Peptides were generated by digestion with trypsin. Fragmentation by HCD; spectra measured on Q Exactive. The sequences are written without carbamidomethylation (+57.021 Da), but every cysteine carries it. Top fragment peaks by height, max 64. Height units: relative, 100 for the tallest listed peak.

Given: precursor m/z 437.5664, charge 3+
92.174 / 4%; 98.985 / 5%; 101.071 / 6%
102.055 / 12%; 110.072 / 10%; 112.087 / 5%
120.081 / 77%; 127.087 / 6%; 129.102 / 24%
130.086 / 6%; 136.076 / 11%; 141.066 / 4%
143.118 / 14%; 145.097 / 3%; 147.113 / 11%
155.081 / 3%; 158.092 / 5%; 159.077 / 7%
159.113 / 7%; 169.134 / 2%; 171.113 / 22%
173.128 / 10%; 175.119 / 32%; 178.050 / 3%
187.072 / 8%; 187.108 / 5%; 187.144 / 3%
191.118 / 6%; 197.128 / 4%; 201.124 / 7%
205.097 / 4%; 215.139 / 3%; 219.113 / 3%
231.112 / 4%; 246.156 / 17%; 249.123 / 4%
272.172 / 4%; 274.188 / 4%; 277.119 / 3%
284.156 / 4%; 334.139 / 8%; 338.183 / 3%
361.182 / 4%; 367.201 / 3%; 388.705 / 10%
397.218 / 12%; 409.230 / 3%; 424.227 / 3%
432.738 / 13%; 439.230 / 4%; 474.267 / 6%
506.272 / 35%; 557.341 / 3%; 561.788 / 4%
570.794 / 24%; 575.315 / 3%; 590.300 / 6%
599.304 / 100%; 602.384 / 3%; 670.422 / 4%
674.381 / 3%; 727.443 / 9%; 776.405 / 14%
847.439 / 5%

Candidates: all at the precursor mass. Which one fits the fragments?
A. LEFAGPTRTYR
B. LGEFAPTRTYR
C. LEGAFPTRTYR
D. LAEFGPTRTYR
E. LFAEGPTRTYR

The answer is B.

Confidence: 99%
Explained peaks:
- Imm-E, 102.055
- Imm-R-NH3, 112.087
- Imm-F, 120.081
- Imm-Y, 136.076
- a2, 143.118
- y1-NH3, 158.092
- int GE-CO, 159.077
- b2, 171.113
- y1, 175.119
- int GE, 187.072
- int FA-CO, 191.118
- int FA, 219.113
- int EF-CO, 249.123
- int EF, 277.119
- int GEF, 334.139
- y2, 338.183
- y6-NH3^2, 388.705
- y6^2, 397.218
- y7-NH3^2, 424.227
- y7^2, 432.738
- y3, 439.230
- y8^2, 506.272
- y9-H2O^2, 561.788
- y9^2, 570.794
- y10-H2O^2, 590.300
- y10^2, 599.304
- y6-NH3, 776.405
- y7-NH3, 847.439